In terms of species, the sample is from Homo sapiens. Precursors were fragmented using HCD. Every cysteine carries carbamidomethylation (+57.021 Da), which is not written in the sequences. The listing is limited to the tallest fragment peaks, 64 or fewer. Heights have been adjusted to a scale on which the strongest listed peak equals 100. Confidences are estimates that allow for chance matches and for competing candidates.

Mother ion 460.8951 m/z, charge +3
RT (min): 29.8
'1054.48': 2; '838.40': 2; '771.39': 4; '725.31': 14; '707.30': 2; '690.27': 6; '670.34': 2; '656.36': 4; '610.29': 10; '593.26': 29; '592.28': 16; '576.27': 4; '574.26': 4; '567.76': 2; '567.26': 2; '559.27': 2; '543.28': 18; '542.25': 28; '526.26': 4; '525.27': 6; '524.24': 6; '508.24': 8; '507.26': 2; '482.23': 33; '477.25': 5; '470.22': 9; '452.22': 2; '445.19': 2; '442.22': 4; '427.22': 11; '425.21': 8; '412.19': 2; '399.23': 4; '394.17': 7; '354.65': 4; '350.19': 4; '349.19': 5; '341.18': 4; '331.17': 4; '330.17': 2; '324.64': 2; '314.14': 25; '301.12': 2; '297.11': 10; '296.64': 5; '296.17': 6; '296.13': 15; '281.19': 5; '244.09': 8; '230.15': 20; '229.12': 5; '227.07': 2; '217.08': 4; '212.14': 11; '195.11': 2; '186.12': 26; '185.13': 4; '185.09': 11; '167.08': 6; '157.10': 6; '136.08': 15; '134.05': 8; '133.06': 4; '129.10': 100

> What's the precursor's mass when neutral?
1379.663 Da, the result of (m/z minus 1.00728) times 3.

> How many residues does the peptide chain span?
12 residues long.

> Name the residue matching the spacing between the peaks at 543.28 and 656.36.
Peak-to-peak difference 113.08; matches leucine or isoleucine (L/I), residue mass 113.08.

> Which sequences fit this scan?
TKPSELDQGKYD (confidence 0.99)

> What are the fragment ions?
134.05 -> y1, 136.08 -> immonium Y, 157.10 -> int. PS-CO, 167.08 -> int. PS-H2O, 185.09 -> int. PS, 186.12 -> int. GK, 212.14 -> b2-H2O, 217.08 -> int. SE, 229.12 -> int. LD, 230.15 -> b2, 244.09 -> int. DQ, 296.13 -> int. PSE-H2O, 296.64 -> y5-H2O++, 297.11 -> y2, 301.12 -> int. DQG, 314.14 -> int. PSE, 330.17 -> int. SEL, 349.19 -> int. GKY, 354.65 -> y6-NH3++, 425.21 -> y3, 427.22 -> int. PSEL, 445.19 -> int. SELD, 470.22 -> b9-NH3++, 477.25 -> int. QGKY, 482.23 -> y4, 525.27 -> b5-H2O, 526.26 -> b5-NH3, 542.25 -> int. PSELD, 543.28 -> b5, 567.26 -> y10-H2O++, 567.76 -> y10-NH3++, 576.27 -> y10++, 592.28 -> y5-H2O, 593.26 -> y5-NH3, 610.29 -> y5, 656.36 -> b6, 707.30 -> y6-H2O, 725.31 -> y6, 771.39 -> b7, 838.40 -> y7, 1054.48 -> y9

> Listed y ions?
y1, y2, y3, y4, y5, y6, y7, y9 and y10.